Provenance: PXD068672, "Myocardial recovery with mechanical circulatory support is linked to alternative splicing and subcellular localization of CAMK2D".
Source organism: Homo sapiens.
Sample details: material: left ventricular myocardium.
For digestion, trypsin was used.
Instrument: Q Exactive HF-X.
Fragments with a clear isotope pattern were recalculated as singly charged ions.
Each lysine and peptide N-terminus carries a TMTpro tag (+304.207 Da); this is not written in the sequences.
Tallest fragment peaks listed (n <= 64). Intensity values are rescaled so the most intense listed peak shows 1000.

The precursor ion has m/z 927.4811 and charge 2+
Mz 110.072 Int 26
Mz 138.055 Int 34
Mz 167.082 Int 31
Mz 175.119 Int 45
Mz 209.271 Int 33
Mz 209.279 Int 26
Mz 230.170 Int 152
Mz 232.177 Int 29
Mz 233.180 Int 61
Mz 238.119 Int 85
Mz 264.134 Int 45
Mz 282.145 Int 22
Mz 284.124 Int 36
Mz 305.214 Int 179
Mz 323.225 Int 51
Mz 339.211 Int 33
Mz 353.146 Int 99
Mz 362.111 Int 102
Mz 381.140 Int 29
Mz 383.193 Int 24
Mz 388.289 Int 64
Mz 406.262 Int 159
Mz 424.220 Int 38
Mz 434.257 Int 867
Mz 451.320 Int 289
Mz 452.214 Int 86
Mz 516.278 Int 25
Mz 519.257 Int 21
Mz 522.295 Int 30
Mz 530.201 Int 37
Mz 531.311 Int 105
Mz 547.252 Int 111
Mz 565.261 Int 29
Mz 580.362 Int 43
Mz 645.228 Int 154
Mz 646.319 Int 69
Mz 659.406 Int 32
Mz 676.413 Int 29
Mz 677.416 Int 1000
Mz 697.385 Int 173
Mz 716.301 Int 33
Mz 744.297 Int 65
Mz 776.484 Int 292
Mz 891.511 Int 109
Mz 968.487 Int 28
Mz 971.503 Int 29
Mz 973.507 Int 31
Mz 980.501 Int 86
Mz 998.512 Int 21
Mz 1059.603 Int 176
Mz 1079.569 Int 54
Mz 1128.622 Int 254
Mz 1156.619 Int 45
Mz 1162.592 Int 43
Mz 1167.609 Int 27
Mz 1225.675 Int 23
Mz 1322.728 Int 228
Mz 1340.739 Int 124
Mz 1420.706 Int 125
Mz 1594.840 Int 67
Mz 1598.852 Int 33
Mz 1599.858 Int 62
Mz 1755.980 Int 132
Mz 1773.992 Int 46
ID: EPPS[+79.9663]PADVPEK 99%
Modified residues: phosphorylation on S4 | Calculated mass: 1852.9469 Da | Precursor mass error: +0.4 ppm | Share of listed intensity explained: 69% | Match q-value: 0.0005 | Source protein: Phosphofurin acidic cluster sorting protein 2 (PACS2, Q86VP3) | Location: 346-356 | Taxon: Homo sapiens | Observed mass: 1852.948 Da | Residues the ladder does not order: P3-S4, P5-A6
Interpreted peaks: 677.42 is y3 | 434.26 is b1 | 776.48 is y4 | 451.32 is y1 | 1128.62 is y8-H3PO4 | 1322.73 is y10-H3PO4 | 305.21 is intact tag | 1059.60 is y7 | 697.39 is b4-H3PO4 | 406.26 is a1 | 645.23 is internal PPS[+79.9663]PAD | 1420.71 is y10 | 891.51 is y5 | 531.31 is b2 | 362.11 is internal PPS[+79.9663] | 980.50 is b7-H3PO4 | 1079.57 is b8-H3PO4 | 580.36 is y2 | 530.20 is internal PPS[+79.9663]PA | 284.12 is internal PAD | 659.41 is y3-H2O | 383.19 is internal PADV | 1225.68 is y9-H3PO4